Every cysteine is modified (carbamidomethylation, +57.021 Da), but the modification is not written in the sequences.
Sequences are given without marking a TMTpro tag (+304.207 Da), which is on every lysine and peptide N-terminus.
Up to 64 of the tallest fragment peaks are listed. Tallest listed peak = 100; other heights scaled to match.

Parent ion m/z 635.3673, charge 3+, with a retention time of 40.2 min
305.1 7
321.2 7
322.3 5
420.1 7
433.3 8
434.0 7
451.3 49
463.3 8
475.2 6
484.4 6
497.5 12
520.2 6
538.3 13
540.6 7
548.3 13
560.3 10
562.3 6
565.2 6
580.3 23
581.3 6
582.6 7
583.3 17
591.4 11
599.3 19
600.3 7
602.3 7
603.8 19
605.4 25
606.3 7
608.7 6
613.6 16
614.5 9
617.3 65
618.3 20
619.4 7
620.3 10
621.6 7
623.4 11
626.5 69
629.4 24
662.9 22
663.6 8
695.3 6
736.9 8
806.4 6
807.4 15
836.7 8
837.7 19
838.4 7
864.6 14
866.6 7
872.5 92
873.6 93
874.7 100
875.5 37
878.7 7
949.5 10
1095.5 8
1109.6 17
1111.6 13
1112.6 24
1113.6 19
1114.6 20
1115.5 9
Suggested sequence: KQQSEDEK
Probability correct: 99%
Bonds covered: 5 of 7
Protein's organism: Homo sapiens
Neutral mass: 1903.080 Da
Annotation: 451.3: y1+, 497.5: b3++, 520.2: y6++, 562.3: y2-H2O+, 580.3: y2+, 581.3: y2+ isotope, 605.4: b5++, 629.4: parent-H2O+++, 662.9: b6++, 695.3: y3+, 806.4: y4-H2O+, 807.4: y4-NH3+, 837.7: a2+

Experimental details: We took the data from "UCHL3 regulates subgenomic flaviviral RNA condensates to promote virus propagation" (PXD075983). Organism(s): Homo sapiens. Sample conditions: strain: HEK293; material: streptavidin pulldown of cell lysate; extract: biotinylated proteins (BASU proximity labelling, streptavidin enrichment); mixed conditions: ZIKV sfRNA-BoxB or control RNA motif, Zika virus or mock infection. The protease used was trypsin. Fragmentation was carried out by CID, with Q Exactive HF as the instrument. Fragment m/z values are accurate only to about 0.5.